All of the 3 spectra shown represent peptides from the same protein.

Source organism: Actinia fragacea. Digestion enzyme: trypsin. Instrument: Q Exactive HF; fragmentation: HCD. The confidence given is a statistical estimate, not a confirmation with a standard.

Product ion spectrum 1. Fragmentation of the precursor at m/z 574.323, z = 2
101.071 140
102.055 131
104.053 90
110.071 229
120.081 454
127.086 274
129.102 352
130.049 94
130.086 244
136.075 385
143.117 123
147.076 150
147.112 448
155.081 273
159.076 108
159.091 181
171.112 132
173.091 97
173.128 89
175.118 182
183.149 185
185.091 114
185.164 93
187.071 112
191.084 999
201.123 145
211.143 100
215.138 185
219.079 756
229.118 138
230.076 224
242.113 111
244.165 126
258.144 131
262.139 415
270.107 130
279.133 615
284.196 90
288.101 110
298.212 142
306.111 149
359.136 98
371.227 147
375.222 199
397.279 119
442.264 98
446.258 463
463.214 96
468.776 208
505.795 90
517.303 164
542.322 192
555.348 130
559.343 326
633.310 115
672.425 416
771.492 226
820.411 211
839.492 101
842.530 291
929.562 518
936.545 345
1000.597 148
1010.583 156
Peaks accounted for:
y_1 147.112
y_2 262.139
y_3 375.222
y_4 446.258
y_5 559.343
y_6 672.425
y_7 771.492
y_8 842.530
y_9 929.562
y_10 1000.597
b_2 219.079
b_3 306.111
y_1-H2O 129.102
y_1-NH3 130.086
b_2-CH4SO 155.081
b_3-CH4SO 242.113
b_3-H2O 288.101
b_4-H2O 359.136
a_2 191.084
precursor-CH4SO^2 542.322
internal AV-CO 143.117
internal AS 159.076
internal AV 171.112
internal ID-CO 201.123
internal ID 229.118
internal SAV 258.144
internal AVL 284.196
internal LIA 298.212
internal SAVL 371.227
internal AVLI 397.279
imm. M 104.053
Top candidate: M[+15.9949]ASAVLIAIDK, probability 0.99

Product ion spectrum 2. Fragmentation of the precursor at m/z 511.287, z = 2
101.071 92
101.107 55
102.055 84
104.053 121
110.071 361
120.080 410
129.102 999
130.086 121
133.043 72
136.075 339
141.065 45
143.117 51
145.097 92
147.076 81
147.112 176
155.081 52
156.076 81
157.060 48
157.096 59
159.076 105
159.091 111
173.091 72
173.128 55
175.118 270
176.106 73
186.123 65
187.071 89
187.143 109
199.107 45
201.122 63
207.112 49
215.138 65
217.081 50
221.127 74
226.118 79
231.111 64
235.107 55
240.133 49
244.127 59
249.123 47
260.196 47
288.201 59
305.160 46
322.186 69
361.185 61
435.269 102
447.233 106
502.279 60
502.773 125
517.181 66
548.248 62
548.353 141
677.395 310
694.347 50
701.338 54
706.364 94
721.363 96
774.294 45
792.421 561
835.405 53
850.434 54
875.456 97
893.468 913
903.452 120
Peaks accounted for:
y_1 175.118
y_2 322.186
y_3 435.269
y_4 548.353
y_5 677.395
y_6 792.421
y_7 893.468
y_7^2 447.233
y_2-NH3 305.160
y_7-H2O 875.456
a_1 101.107
precursor-H2O^2 502.279
precursor-NH3^2 502.773
imm. E 102.055
imm. F 120.080
Top candidate: KTDELLFR, probability 0.99

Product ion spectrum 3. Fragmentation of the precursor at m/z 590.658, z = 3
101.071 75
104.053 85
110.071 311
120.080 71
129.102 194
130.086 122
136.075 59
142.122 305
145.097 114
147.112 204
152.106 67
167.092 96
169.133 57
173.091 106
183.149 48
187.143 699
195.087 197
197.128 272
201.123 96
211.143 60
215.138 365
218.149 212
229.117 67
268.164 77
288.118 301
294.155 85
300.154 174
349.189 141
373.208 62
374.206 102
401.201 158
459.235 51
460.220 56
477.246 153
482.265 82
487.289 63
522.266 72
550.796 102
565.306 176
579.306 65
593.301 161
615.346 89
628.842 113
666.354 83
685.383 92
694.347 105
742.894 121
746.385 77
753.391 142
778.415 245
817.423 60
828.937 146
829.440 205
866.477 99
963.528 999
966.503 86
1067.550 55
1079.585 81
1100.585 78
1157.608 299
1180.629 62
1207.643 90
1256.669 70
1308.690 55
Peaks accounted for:
y_1 147.112
y_2 218.149
y_3 349.189
y_4 477.246
y_6 753.391
y_7 866.477
y_8 963.528
y_8^2 482.265
y_9 1100.585
y_9^2 550.796
y_10 1157.608
y_10^2 579.306
y_11 1256.669
y_11^2 628.842
y_12^2 685.383
y_13^2 742.894
y_14^2 778.415
y_15^2 828.937
b_2 215.138
b_4 401.201
b_11 1180.629
y_1-H2O 129.102
y_1-NH3 130.086
y_2-NH3 201.123
y_4-H2O 459.235
y_4-NH3 460.220
b_2-H2O 197.128
b_3-H2O 268.164
a_2 187.143
a_4 373.208
internal TA-CO 145.097
internal GH-CO 167.092
internal TA 173.091
internal PL-CO 183.149
internal GH 195.087
internal PL 211.143
internal DL 229.117
internal TAD 288.118
internal VGH 294.155
internal ADL 300.154
internal PLY 374.206
internal PLYI 487.289
internal PLYIQ 615.346
internal PLYIQM 746.385
imm. Q 101.071
imm. M 104.053
imm. H 110.071
imm. Y 136.075
y_15^2 13C 829.440
Top candidate: ITADLVGHPLYIQMAK, probability 0.99

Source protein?
Guanylate cyclase (LOC116296150, A0A6P8HXB2, Actinia tenebrosa).

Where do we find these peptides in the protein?
MASAVLIAIDK (62-72), ITADLVGHPLYIQMAK (757-772), KTDELLFR (835-842).

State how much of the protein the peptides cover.
A total of 35 of 1067 residues (3%).